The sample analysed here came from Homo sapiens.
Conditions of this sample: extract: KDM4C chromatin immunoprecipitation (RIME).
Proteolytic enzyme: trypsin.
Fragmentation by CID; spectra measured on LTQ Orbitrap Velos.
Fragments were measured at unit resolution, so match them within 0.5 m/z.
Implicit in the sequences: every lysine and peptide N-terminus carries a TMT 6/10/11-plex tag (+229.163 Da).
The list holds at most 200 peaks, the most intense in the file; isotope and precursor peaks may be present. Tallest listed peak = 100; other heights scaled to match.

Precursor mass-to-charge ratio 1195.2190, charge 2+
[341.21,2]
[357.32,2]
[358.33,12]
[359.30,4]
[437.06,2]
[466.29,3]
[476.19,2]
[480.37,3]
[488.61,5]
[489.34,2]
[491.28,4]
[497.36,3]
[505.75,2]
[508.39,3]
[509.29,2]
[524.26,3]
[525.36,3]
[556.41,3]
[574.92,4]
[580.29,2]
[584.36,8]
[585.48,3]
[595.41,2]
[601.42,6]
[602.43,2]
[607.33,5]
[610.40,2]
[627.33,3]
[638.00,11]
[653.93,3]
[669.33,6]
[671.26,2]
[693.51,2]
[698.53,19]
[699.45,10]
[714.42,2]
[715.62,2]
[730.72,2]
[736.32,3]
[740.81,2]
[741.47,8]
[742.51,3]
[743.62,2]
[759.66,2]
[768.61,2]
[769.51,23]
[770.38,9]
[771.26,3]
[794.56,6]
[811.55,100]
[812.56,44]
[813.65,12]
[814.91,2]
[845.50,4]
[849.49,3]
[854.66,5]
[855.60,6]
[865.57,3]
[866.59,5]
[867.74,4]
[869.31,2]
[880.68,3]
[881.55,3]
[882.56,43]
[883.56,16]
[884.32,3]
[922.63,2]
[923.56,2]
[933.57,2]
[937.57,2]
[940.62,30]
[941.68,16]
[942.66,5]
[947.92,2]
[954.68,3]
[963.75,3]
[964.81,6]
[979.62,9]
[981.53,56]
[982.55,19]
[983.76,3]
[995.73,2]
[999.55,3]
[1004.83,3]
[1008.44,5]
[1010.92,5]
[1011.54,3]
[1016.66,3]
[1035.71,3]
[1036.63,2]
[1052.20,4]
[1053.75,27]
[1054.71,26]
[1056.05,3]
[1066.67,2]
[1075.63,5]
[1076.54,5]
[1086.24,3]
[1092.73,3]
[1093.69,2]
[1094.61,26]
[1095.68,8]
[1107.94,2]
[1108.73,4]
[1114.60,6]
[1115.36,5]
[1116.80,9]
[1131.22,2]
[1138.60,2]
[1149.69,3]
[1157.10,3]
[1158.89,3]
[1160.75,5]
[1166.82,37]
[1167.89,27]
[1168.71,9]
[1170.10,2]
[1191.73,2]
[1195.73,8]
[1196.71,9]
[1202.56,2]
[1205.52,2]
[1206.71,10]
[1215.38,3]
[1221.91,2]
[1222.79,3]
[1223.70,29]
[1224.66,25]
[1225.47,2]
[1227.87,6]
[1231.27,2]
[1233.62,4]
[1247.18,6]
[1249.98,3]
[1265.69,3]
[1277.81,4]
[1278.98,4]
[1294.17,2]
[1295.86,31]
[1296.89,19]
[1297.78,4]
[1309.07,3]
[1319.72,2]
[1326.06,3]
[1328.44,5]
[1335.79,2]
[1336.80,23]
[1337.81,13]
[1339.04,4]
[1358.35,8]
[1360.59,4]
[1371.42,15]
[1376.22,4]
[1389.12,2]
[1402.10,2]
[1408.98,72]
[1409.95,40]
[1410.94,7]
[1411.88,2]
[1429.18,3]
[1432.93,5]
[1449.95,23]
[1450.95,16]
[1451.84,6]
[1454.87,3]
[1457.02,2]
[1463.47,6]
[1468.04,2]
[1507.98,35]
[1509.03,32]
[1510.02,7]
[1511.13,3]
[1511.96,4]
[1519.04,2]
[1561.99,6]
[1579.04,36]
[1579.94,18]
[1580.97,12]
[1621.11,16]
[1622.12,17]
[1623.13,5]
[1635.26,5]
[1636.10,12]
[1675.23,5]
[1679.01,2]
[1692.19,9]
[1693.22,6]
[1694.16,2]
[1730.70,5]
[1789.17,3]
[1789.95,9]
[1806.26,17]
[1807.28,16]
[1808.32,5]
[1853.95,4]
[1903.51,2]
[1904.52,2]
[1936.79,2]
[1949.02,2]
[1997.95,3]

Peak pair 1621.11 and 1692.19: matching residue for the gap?
The step is 71.08; alanine (A) has residue mass 71.04 and matches it.

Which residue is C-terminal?
Arginine, R.

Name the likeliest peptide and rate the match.
1) QPENALVLELLEPLLSIIR (prob. 0.99)

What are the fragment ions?
358.33	b1
359.30	b1 iso1
556.41	a3
584.36	b3
585.48	b3 iso1
601.42	y5
602.43	y5 iso1
698.53	b4
699.45	b4 iso1
741.47	a5
769.51	b5
770.38	b5 iso1
794.56	y7-NH3
811.55	y7
812.56	y7 iso1
854.66	a6
865.57	b6-NH3
882.56	b6
883.56	b6 iso1
940.62	y8
941.68	y8 iso1
981.53	b7
982.55	b7 iso1
1035.71	y9-H2O
1053.75	y9
1094.61	b8
1095.68	b8 iso1
1166.82	y10
1167.89	y10 iso1
1206.71	b9-NH3
1223.70	b9
1224.66	b9 iso1
1277.81	y11-H2O
1295.86	y11
1296.89	y11 iso1
1336.80	b10
1337.81	b10 iso1
1408.98	y12
1409.95	y12 iso1
1432.93	b11-NH3
1449.95	b11
1450.95	b11 iso1
1507.98	y13
1509.03	y13 iso1
1561.99	b12-NH3
1579.04	b12
1579.94	b12 iso1
1621.11	y14
1622.12	y14 iso1
1692.19	y15
1693.22	y15 iso1
1806.26	y16
1807.28	y16 iso1

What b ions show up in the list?
b1, b3, b4, b5, b6, b7, b8, b9, b10, b11 and b12.

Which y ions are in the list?
y5, y7, y8, y9, y10, y11, y12, y13, y14, y15 and y16.